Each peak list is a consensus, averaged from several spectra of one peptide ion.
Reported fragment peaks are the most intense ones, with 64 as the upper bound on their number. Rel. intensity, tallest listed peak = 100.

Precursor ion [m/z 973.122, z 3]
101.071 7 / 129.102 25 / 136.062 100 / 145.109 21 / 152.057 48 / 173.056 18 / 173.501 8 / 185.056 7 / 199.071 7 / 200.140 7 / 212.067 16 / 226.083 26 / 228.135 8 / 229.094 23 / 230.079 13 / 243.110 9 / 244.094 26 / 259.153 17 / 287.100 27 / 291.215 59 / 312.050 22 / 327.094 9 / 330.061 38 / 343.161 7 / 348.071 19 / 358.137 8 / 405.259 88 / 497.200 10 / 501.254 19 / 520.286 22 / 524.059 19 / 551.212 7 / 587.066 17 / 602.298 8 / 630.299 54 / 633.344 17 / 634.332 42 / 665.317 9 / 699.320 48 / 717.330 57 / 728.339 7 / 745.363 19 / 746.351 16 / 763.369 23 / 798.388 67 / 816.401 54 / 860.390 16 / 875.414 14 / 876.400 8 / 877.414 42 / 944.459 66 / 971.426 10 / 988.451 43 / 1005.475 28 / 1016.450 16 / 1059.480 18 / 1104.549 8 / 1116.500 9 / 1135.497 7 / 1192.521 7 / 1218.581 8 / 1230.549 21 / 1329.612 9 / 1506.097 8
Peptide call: [iTRAQ4plex]-NQNESVQNGNVQNENVQNENDNK[iTRAQ4plex] (0.99)
Elemental formula: C109[13C]6H185N39[15N]2O48; Explained intensity: 63%
Fragment annotation:
y1: 291.215
y2: 405.259
y3: 520.286
y4: 634.332
y5: 763.369
y6: 877.414
y7: 1005.475
y8: 1104.549
y9: 1218.581
b1: 259.153
b3: 501.254
b4: 630.299
b5: 717.330
b6: 816.401
b7: 944.459
y5-H2O: 745.363
y5-NH3: 746.351
y6-NH3: 860.390
y7-NH3: 988.451
y10-H2O: 1329.612
y10-H2O++: 665.317
b5-H2O: 699.320
b6-H2O: 798.388
a4: 602.298
VQ-CO internal: 200.140
NE-H2O internal: 226.083
VQ internal: 228.135
ND internal: 230.079
QN internal: 243.110
NE internal: 244.094
ENV internal: 343.161
NEN internal: 358.137
Q immonium: 101.071
tag ion: 145.109

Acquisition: Sample species: Plasmodium falciparum. Fragmentation method: HCD.